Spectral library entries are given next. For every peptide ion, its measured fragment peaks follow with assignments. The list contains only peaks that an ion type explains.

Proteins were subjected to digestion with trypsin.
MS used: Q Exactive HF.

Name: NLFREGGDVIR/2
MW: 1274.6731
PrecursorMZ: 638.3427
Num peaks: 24
158.092 8 y1-17
175.118 70 y1
200.138 45 a2
213.160 2 VI internal
228.133 20 b2
271.175 10 y2-17
288.201 3 y2
375.202 7 b3
387.270 68 y3
531.303 9 b4
559.313 3 y5
616.341 20 y6
629.334 8 parent-18^2
629.830 35 parent-17^2
660.342 7 b5
727.366 3 y7-18
745.380 26 y7
872.390 6 b8-17
884.459 17 y8-17
889.413 100 b8
988.484 36 b9
1031.525 20 y9-17
1073.573 12 a10
1101.565 17 b10
Conf.: confident, 99%

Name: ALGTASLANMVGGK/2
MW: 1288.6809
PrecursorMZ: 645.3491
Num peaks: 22
157.134 100 a2
159.077 9 GT internal
185.129 61 b2
204.134 6 y2
242.150 16 b3
261.156 63 y3
317.128 6 ANM internal
325.188 21 b4-18
343.200 7 b4
360.225 25 y4
396.226 8 b5-18
483.257 8 b6-18
491.266 21 y5
544.780 6 y12-17^2
588.283 7 y6-17
605.310 35 y6
676.346 55 y7
789.426 28 y8
876.462 64 y9
947.507 30 y10
1087.554 8 y12-18
1105.570 36 y12
Conf.: confident, 99%

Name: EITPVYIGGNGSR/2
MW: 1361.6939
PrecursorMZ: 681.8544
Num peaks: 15
169.133 37 PV-28 internal
175.119 9 y1
197.128 34 PV internal
215.139 67 a2
225.123 12 b2-18
243.134 34 b2
298.177 12 TPV internal
326.169 32 b3-18
360.192 34 PVY internal
547.257 82 y6
660.342 56 y7
823.408 100 y8
922.472 11 y9
1019.526 84 y10
1120.580 11 y11
Conf.: confident, 99%